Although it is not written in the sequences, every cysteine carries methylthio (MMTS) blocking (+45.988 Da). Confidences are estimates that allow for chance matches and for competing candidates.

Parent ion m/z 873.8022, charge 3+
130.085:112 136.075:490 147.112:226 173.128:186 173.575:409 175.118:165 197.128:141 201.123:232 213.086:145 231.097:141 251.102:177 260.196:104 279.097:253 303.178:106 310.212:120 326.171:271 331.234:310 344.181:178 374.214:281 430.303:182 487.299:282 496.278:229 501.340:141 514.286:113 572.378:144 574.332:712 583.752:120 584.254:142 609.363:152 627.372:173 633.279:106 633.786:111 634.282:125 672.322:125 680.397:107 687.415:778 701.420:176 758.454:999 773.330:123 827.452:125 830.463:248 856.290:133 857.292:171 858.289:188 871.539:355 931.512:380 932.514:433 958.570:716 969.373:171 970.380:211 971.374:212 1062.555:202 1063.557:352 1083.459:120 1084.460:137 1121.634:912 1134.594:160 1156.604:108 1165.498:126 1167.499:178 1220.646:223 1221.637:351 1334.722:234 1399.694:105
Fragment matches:
y_1 +R: 175.118
y_2 +Q: 303.178
y_3 +A: 374.214
y_4 +L: 487.299
y_5 +S: 574.332
y_6 +L: 687.415
y_7 +A: 758.454
y_8 +I: 871.539
y_9 +S: 958.570
y_10 +Y: 1121.634
b_2 +ET: 231.097
b_3 +I: 344.181
b_5 +LG: 514.286
b_6 +L: 627.372
b_8 +AE: 827.452
b_11 +SLE: 1156.604
b_13 +EN: 1399.694
b_2-H2O: 213.086
b_3-H2O: 326.171
b_5-H2O: 496.278
b_6-H2O: 609.363
b_7-H2O: 680.397
internal SL-CO: 173.128
internal SL: 201.123
internal YS: 251.102
Y immonium: 136.075
Candidate: ETILGLAESLEENVYSIALSLAQR
Confidence: 99%
Modifications: none
Monoisotopic mass: 2618.3803 Da
Precursor mass error: +1.7 ppm
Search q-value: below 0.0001
Precursor neutral mass: 2618.385 Da
Order taken from the database: E1-T2, L4-G5, A7-E8, S9-E11, E12-N13

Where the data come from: Organism: Mus musculus. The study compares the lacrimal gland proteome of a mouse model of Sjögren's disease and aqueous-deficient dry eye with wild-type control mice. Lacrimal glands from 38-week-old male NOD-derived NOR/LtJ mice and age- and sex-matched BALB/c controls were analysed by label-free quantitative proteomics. The sample: material: lacrimal gland; strain: NOR/LtJ (NOD-derived); health: Sjögren's disease model (dry eye); time: 38 weeks of age; extract: urea lysate, S-Trap tryptic digest. Digestion was done with trypsin. Spectra were recorded on Orbitrap Fusion ETD using HCD fragmentation.